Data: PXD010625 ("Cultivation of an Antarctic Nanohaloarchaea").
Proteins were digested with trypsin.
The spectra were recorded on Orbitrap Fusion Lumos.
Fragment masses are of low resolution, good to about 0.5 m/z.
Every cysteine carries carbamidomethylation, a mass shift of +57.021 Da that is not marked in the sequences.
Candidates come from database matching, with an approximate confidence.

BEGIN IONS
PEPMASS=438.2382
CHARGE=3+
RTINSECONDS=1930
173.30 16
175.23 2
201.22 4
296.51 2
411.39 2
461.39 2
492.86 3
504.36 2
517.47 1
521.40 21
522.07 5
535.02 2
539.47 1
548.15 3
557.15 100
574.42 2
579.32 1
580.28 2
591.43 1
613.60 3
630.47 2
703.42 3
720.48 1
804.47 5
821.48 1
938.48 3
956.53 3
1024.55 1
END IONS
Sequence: SLAGYTEIFRR (0.99)
Modifications: none
Elemental formula: C59H93N17O17
Intensity explained: 83%
Bond coverage: 7 of 10
Measured neutral mass: 1311.693 Da
Order not shown by the fragments: E7-R10
Peaks accounted for:
y1: 175.23
y5: 720.48
y6: 821.48
y7^2: 492.86
y8^2: 521.40
y9^2: 557.15
y10^2: 613.60
b2: 201.22
y4-NH3: 574.42
y5-NH3: 703.42
y6-NH3: 804.47
a2: 173.30